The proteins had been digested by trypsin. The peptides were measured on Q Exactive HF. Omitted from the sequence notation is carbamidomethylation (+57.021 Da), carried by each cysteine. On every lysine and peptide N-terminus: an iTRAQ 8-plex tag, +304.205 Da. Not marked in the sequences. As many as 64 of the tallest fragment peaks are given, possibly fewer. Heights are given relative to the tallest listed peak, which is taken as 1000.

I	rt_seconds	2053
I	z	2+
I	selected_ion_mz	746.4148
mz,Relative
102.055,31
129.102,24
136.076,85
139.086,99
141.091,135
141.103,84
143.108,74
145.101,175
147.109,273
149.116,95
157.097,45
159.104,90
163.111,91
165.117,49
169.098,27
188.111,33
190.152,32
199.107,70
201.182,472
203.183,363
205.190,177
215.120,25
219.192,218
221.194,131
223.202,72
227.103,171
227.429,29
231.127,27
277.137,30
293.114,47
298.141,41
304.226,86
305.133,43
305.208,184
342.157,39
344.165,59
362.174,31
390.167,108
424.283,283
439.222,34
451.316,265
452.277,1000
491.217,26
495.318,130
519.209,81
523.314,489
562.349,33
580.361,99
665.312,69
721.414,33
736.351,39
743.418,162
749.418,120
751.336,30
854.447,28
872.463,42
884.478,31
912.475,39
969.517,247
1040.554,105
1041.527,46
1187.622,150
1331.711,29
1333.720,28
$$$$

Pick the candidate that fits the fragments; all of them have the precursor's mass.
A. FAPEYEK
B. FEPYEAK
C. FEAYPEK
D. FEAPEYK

A

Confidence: 99%
Marked peaks:
ion	m/z
b1	452.28
b2	523.31
a1	424.28
y1	451.32
y5	969.52
PE internal	227.10
y3	743.42
a2	495.32
b4	749.42
PEY internal	390.17
y6	1040.55
y2	580.36
Y immonium	136.08
AP-CO internal	141.10
PEYE internal	519.21
PE-CO internal	199.11
EY internal	293.11
b6	1041.53
y4	872.46
APE internal	298.14
b5	912.48
y2-H2O	562.35
a4	721.41
E immonium	102.06
a5	884.48
y4-H2O	854.45
AP internal	169.10